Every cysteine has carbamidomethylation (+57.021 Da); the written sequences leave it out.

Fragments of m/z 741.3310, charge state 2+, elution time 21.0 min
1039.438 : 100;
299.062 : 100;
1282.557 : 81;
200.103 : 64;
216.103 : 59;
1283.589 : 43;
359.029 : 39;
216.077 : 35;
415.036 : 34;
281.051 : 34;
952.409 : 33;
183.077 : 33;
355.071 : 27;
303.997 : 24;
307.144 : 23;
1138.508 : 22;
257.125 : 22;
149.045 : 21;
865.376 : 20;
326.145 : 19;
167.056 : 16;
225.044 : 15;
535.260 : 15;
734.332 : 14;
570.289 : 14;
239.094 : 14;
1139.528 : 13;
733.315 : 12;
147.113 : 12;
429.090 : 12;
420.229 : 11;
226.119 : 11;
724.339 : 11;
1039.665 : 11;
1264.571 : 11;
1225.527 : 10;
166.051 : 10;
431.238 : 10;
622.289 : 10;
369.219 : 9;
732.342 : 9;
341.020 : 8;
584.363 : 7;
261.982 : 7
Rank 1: AQGSVSSDQSDICK, probability 0.99
Modified residues: only the fixed ones
Chemical formula: C57H96N18O26S
Bonds covered: 11 of 13
Stretches of unproven order: A1-Q2, D8-Q9
Fragment ions:
147.11 y1+
183.08 b2-NH3+
200.10 b2+
257.13 b3+
307.14 y2+
326.15 b4-H2O+
420.23 y3+
535.26 y4+
622.29 y5+
732.34 y6-H2O+
733.32 y6-NH3+
865.38 y7+
952.41 y8+
1039.44 y9+
1138.51 y10+
1225.53 y11+
1282.56 y12+

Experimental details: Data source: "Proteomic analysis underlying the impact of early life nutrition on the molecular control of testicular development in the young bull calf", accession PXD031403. The sample was prepared from Bos taurus. Sample details: material: testes parenchyma. Digestion of the proteins employed trypsin. Acquired on Q Exactive with HCD.